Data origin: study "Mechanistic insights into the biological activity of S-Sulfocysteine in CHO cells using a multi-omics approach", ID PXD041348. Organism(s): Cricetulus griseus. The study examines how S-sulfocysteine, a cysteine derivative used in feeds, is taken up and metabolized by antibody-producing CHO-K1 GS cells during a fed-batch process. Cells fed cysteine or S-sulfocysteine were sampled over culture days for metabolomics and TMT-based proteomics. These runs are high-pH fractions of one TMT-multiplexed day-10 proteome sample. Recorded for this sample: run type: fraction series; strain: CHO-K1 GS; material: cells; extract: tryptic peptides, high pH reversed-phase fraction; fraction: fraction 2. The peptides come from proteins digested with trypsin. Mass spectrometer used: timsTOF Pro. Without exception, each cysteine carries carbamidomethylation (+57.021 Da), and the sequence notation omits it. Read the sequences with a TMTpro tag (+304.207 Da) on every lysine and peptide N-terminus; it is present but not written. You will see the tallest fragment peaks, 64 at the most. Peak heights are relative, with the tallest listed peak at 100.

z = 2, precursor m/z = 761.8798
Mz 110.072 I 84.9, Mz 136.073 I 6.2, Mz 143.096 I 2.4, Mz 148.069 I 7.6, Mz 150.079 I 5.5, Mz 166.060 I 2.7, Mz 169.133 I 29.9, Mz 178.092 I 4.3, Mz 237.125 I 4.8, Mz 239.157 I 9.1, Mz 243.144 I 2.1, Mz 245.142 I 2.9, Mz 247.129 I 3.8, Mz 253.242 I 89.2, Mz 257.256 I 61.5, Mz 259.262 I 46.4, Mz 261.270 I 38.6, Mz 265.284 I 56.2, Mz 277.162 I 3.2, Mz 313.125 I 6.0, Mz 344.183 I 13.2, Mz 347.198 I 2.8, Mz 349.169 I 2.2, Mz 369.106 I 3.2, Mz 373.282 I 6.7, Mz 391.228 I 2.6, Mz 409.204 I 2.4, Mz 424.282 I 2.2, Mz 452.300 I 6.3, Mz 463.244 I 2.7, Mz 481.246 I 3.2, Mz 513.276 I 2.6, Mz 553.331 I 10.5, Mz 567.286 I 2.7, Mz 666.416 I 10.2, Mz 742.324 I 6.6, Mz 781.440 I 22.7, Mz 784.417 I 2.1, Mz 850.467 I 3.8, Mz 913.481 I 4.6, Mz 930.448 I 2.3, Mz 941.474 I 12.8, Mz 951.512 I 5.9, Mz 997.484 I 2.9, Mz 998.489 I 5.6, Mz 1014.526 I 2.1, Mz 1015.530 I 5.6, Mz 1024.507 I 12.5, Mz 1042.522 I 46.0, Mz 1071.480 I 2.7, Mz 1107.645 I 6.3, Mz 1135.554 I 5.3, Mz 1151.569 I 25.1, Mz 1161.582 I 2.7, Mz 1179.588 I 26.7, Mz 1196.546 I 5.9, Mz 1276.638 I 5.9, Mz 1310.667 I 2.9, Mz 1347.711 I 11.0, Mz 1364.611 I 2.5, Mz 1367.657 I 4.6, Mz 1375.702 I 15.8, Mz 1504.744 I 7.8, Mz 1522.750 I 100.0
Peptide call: FTLDCTHPVE
Estimated confidence: 99%
PTMs: only the fixed ones
Explained intensity: 44%
Backbone bonds with an ion: 9 of 9
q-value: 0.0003
Peptide ends: one end was not made by the enzyme
Order not fixed by the main ion series: none
Annotation: H immonium (110.072); y2 (247.129); y3 (344.183); y4 (481.246); b2 (553.331); b3 (666.416); y6 (742.324); b4 (781.440); a5 (913.481); b5 (941.474); a6 (1014.526); b6-H2O (1024.507); b6 (1042.522); y9 (1071.480); b7-H2O (1161.582); b7 (1179.588); b8 (1276.638); a9 (1347.711); b9 (1375.702); parent (1522.750)